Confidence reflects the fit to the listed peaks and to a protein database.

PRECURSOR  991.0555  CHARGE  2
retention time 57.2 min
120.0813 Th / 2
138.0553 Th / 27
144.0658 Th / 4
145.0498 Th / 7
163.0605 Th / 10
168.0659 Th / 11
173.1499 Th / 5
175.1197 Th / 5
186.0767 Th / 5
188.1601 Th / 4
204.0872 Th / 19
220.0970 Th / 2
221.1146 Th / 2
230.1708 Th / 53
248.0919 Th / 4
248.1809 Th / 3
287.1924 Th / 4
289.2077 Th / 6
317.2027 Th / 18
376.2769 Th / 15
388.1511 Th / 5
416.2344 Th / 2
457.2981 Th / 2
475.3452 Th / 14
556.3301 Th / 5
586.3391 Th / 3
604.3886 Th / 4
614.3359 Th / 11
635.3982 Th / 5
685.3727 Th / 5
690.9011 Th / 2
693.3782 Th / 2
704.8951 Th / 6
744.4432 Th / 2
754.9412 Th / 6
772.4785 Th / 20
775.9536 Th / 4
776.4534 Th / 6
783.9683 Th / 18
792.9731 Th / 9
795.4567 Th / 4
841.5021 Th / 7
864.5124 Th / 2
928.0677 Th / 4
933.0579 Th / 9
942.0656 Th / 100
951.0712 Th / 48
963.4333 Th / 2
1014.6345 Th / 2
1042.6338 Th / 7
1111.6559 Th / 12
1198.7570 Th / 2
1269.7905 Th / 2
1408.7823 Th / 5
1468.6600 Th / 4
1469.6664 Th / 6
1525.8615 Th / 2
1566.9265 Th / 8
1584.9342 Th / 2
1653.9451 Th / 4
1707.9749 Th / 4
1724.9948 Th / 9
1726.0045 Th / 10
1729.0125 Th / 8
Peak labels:
  376.2769 y(1) +K(+229.16)
  475.3452 y(2) +V
  604.3886 y(3) +E
  772.4785 y(5) +PA
  317.2027 b(1) +(+229.16)-S
  614.3359 b(4) +PAE
  685.3727 b(5) +A
  1042.6338 b(6) +K(+229.16)
  841.5021 y(6)-H3PO4
  1198.7570 y(7)-H3PO4
  1269.7905 y(8)-H3PO4
  635.3982 y(8)-H3PO4(2+)
  1566.9265 y(11)-H3PO4
  783.9683 y(11)-H3PO4(2+)
  1111.6559 b(7)-H3PO4
  556.3301 b(7)-H3PO4(2+)
  1408.7823 b(10)-H3PO4
  704.8951 b(10)-H3PO4(2+)
  289.2077 a(1)
  457.2981 a(3)
  586.3391 a(4)
  1014.6345 a(6)
  942.0656 prec-H3PO4(2+)
  230.1708 cleaved tag
Proposed peptides:
  (+229.16)-SPAEAK(+229.16)S(+79.97)PAEVK(+229.16), almost certain
PTMs: a TMT 6/10/11-plex tag on the N-terminus, a TMT 6/10/11-plex tag on K6, phosphorylation on S7 and a TMT 6/10/11-plex tag on K12
Chemical formula: C76[13C]12H149N17[15N]3O28P
Monoisotopic mass: 1980.0901 Da
Precursor error: +3.2 ppm
Taxon: Mus musculus
Measured neutral mass: 1980.096 Da
Order not shown by the fragments: P2-E4, P8-A9

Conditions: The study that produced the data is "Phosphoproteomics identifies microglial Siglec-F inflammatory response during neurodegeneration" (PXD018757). Species of origin: Mus musculus. Recorded for this sample: method: TMT labelled, phosphopeptide enrichment, LC-MS/MS. Enzyme: trypsin. Ion dissociation was performed by HCD.